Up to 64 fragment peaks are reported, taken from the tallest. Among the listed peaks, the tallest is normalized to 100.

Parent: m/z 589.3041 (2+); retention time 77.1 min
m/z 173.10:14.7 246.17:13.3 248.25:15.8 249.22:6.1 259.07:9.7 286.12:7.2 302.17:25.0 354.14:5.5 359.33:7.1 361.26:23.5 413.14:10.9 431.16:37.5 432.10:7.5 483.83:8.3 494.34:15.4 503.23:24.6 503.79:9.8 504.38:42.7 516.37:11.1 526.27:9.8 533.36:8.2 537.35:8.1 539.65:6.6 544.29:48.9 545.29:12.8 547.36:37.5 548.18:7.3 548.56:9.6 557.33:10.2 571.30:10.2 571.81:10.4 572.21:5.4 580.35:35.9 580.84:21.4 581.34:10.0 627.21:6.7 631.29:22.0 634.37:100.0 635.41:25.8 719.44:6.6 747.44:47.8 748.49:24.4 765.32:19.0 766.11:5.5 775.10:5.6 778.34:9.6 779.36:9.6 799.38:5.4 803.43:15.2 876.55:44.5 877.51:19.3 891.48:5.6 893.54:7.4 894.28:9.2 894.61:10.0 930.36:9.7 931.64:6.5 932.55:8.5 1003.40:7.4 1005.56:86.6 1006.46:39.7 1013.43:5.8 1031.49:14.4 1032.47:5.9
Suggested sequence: TAEEISWITK (prob. 0.99)
Molecular formula: C53H84N12O18
Precursor mass error: -7.6 ppm
Intensity explained: 67%
Bonds covered: 8 of 9
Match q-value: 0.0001
Order not shown by the fragments: T1-A2
Annotated peaks: 634.37: y5; 1005.56: y8; 544.29: b5; 747.44: y6; 876.55: y7; 1006.46: y8 isotope; 431.16: b4; 547.36: y4; 580.35: p-18(2+); 635.41: y5 isotope; 302.17: b3; 503.23: y8(2+); 748.49: y6 isotope; 361.26: y3; 631.29: b6; 877.51: y7 isotope; 248.25: y2; 173.10: b2; 1031.49: b9; 545.29: b5 isotope; 413.14: b4-18; 526.27: b5-18; 930.36: b8; 432.10: b4 isotope; 548.18: y4 isotope; 1032.47: b9 isotope; 1013.43: b9-18; 799.38: b7-18

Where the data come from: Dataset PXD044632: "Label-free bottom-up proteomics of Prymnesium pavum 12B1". The sample was sourced from Prymnesium parvum. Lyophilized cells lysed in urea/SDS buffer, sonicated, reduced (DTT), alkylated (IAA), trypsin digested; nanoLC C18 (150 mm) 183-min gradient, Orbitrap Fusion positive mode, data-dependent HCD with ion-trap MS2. Experimental condition: strain: 12B1; material: lyophilized cell pellet; extract: tryptic peptides (urea/SDS lysate). The proteins had been digested by trypsin. Peptides were fragmented with CID and the spectra were recorded on Orbitrap Fusion. Fragment masses are of low resolution, good to about 0.5 m/z.